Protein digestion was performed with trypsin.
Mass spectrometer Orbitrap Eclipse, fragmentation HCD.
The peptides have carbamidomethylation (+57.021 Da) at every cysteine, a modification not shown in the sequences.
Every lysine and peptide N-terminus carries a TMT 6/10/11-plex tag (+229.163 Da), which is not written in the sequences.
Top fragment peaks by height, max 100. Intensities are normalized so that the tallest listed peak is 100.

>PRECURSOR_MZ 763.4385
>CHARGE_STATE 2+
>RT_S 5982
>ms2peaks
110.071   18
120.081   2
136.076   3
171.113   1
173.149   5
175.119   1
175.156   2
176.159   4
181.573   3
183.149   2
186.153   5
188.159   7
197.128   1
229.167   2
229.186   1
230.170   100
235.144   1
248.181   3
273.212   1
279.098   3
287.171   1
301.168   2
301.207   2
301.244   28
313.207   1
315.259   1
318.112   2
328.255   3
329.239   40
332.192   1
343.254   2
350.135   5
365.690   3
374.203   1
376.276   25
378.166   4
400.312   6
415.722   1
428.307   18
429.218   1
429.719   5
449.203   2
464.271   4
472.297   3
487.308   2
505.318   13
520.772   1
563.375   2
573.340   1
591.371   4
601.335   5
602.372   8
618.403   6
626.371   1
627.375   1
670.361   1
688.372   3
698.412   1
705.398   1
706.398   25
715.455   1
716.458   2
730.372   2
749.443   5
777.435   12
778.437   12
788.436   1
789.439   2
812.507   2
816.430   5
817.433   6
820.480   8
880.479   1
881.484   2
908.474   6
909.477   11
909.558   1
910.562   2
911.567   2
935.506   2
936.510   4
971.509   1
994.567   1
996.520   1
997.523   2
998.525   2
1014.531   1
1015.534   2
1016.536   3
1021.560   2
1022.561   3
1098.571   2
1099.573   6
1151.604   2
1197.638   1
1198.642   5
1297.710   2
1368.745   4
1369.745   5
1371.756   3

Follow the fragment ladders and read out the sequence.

The neutral mass of the precursor (m/z 763.4385, 2+) is 1524.862 Da.

y series (read from the C-terminus; start 19.018, water plus a proton):
y1 376.276: +357.258 = K(+229.16)
y2 505.318: +129.042 = E
y3 618.403: +113.085 = L/I
y4 749.443: +131.040 = M
y5 820.480: +71.037 = A
y6 935.506: +115.026 = D
y7 1098.571: +163.065 = Y
y8 1197.638: +99.067 = V
From the last y ion up to MH+: 328.23 = V with the terminal +229.16

b series, reading in from the N-terminus, initial value a proton (1.007):
b1 329.239: +328.232 = V with the terminal +229.16
b2 428.307: +99.068 = V
b3 591.371: +163.064 = Y
b4 706.398: +115.027 = D
b5 777.435: +71.037 = A
b6 908.474: +131.039 = M
b7 1021.560: +113.086 = L/I
From the last b ion to the whole peptide (MH+, less water): 486.30 = tentatively E + K(+229.16), order unknown

Spectrum assigned to VVYDAMIEK (calc. 1524.863 Da). Note that the steps do not separate L from I.

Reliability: almost certain
Annotation:
136.076  imm(Y)
230.170  intact tag
301.244  a1
318.112  int. DAM
329.239  b1
350.135  int. YDA
376.276  y1
378.166  int. VYD
400.312  a2
428.307  b2
449.203  int. VYDA
487.308  y2-H2O
505.318  y2
563.375  a3
591.371  b3
618.403  y3
706.398  b4
749.443  y4
777.435  b5
820.480  y5
880.479  a6
908.474  b6
935.506  y6
1021.560  b7
1098.571  y7
1197.638  y8
Further peaks fit a co-eluting peptide: LEESQPTHLIPPLPEK (3+, m/z 762.77): b2 472.297, b3 601.335, y3 602.372, b4 688.372, y4 715.455, y5 812.507, b5 816.430, y6 909.558, b7 1014.531